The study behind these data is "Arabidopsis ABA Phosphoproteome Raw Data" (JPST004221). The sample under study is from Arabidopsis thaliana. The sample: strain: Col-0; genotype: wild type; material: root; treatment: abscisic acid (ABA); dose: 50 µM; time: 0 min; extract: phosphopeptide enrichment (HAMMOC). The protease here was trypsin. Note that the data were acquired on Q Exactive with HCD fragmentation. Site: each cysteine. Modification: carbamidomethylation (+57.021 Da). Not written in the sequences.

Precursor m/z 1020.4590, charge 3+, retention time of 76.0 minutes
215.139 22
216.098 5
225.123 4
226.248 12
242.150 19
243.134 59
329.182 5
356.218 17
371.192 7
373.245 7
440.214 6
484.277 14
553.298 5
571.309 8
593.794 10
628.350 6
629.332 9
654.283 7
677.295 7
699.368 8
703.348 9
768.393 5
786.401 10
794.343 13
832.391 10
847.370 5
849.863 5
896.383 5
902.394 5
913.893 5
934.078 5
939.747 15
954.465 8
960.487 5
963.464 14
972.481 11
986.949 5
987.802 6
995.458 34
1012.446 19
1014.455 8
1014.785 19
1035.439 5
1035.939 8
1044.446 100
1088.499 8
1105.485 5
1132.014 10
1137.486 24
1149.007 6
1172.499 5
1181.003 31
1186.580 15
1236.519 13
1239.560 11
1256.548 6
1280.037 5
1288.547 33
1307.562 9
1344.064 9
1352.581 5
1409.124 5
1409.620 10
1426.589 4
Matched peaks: 703.348 y7, 832.391 y8 +E, 960.487 y9 +K, 1186.580 y11 +PE, 593.794 y11^2, 677.295 y12^2 +S[+79.9663], 794.343 y14^2 +SF, 1044.446 y18^2, 1137.486 y19^2 +W, 1181.003 y20^2 +S, 1288.547 y22^2 +SQ, 1352.581 y23^2 +Q, 1409.124 y24^2 +L, 939.747 y24^3, 243.134 b2 +IE, 356.218 b3 +L, 484.277 b4 +Q, 571.309 b5 +S, 699.368 b6 +Q, 786.401 b7 +S, 972.481 b8 +W, 849.863 y15-NH3^2, 913.893 y16-NH3^2, 995.458 y18-H3PO4^2, 1012.446 y18-CH4SO^2, 1035.439 y18-H2O^2, 1035.939 y18-NH3^2, 1088.499 y19-H3PO4^2, 1132.014 y20-H3PO4^2, 1149.007 y20-CH4SO^2, 1172.499 y20-NH3^2, 1236.519 y21-NH3^2, 1239.560 y22-H3PO4^2, 1256.548 y22-CH4SO^2, 1280.037 y22-NH3^2, 1344.064 y23-NH3^2, 225.123 b2-H2O, 553.298 b5-H2O, 768.393 b7-H2O, 954.465 b8-H2O, 1105.485 b18-H2O^2, 215.139 a2, 987.802 precursor-H3PO4^3, 1014.455 precursor-H2O^3, 1014.785 precursor-NH3^3, 216.098 int(QS), 242.150 int(LQ), 329.182 int(LQS), 371.192 int(ELQ), 1409.620 y24^2 iso1
Match: IELQSQSWPM[+15.9949]QQSFS[+79.9663]PEKENGQTGAR
Probability: 95%
Alternative assignments: none found
PTMs: oxidation on M10 and phosphorylation on S15; Molecular formula: C126H196N37O48PS; Calculated mass: 3058.3492 Da; Explained intensity: 87%; Backbone bonds with an ion: 13 of 25; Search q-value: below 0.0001; Precursor neutral mass: 3058.355 Da; Residues whose order the peaks leave open: I1-E2, P9-Q12, S13-F14, P16-E17, N20-R26